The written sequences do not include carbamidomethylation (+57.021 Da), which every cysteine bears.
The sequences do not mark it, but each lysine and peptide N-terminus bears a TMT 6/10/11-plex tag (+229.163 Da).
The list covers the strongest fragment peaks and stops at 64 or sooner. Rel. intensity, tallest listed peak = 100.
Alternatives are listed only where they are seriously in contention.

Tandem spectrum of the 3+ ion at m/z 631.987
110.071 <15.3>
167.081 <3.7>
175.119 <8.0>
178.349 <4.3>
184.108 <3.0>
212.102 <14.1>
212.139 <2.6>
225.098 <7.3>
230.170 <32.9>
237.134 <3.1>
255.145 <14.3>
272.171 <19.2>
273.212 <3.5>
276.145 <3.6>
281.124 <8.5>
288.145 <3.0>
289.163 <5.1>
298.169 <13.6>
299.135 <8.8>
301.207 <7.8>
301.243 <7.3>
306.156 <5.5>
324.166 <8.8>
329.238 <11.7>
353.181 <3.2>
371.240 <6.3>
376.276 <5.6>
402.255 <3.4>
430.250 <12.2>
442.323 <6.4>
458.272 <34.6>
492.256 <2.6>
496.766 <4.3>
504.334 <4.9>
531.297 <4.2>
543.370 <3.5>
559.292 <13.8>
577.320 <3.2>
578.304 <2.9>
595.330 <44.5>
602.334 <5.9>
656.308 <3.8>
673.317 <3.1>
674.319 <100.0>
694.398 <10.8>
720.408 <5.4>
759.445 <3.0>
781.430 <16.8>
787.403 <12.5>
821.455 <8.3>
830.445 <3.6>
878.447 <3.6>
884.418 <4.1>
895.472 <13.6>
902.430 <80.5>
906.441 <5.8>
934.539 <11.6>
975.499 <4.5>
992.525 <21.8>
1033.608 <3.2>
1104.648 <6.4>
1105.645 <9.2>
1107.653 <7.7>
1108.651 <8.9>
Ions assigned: 175.119: y1 +R; 272.171: y2 +P; 371.240: y3 +V; 458.272: y4 +S; 595.330: y5 +H; 298.169: y5^2; 694.398: y6 +V; 781.430: y7 +S; 895.472: y8 +N; 992.525: y9 +P; 496.766: y9^2; 301.207: b1 +A; 430.250: b2 +E; 559.292: b3 +E; 674.319: b4 +D; 787.403: b5 +I; 902.430: b6 +D; 255.145: y2-17; 577.320: y5-18; 578.304: y5-17; 289.163: y5-18^2; 878.447: y8-17; 975.499: y9-17; 656.308: b4-18; 884.418: b6-18; 273.212: a1; 402.255: a2; 531.297: a3; 184.108: internal PN-28; 212.102: internal PN; 225.098: internal HS; 237.134: internal VH; 281.124: internal PNS-18; 299.135: internal PNS; 306.156: internal SVH-18; 324.166: internal SVH; 110.071: immonium H; 230.170: cleaved tag
Ranked matches: {"AEEDIDPNSVHSVPR": "very high"}
Mods: only the fixed ones
Chemical formula: C77[13C]4H129N22[15N]O29
Calculated mass: 1892.9431 Da
Cleavages seen: 14 of 14
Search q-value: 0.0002
Protein match: Fibulin-2 (Fbln2, P37889)
Residues: 407-421
Order not shown by the fragments: none

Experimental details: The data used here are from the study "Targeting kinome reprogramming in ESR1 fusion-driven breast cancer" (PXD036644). Species listed for the study: Homo sapiens and Mus musculus. Sample details: material: patient-derived xenograft tumor; clinical group: ER-positive breast cancer; fraction: 04. The proteins underwent trypsin digestion. Instrument and fragmentation method: LTQ Orbitrap, HCD.